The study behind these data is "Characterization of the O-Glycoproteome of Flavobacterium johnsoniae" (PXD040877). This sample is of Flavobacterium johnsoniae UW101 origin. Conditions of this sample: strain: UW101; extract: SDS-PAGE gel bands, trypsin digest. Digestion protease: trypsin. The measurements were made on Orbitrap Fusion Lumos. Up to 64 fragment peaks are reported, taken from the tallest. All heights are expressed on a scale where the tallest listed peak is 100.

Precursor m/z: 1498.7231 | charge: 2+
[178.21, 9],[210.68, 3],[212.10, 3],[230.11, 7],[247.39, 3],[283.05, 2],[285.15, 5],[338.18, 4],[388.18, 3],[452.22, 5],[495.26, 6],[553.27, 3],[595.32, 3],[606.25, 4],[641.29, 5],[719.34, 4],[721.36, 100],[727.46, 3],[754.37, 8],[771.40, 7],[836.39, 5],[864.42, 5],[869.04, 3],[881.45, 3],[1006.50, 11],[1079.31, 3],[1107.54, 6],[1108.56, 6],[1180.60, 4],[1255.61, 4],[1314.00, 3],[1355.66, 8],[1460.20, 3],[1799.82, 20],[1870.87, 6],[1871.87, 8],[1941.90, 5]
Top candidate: GTTQVGNIQGVAAPEW(diox)TFTGLDPATNYR
Probability: 0.85
Close rivals: something unlisted 0.15
Molecular formula: C131H198N36O45; Monoisotopic mass: 2995.4312 Da; Error: +0.2 ppm; Share of listed intensity explained: 77%; Cleavages seen: 13 of 27; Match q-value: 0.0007; Protein match: SprB (sprB, A1E5U5); Residues: 312-339; Taxon: Flavobacterium johnsoniae; Observed mass: 2995.432 Da
Peak labels:
  721.36 y6
  1799.82 y15
  1006.50 y9
  1355.66 y12
  1871.87 y16 iso1
  754.37 b8-NH3
  771.40 b8
  230.11 int(TQ)
  1107.54 y10
  1870.87 y16
  1941.90 y17
  641.29 b7-NH3
  836.39 y7
  285.15 int(QVG)
  338.18 y2
  1255.61 y23++
  1180.60 b13-NH3
  388.18 b4
  212.10 int(TQ-H2O)
  881.45 b9-H2O
  553.27 y4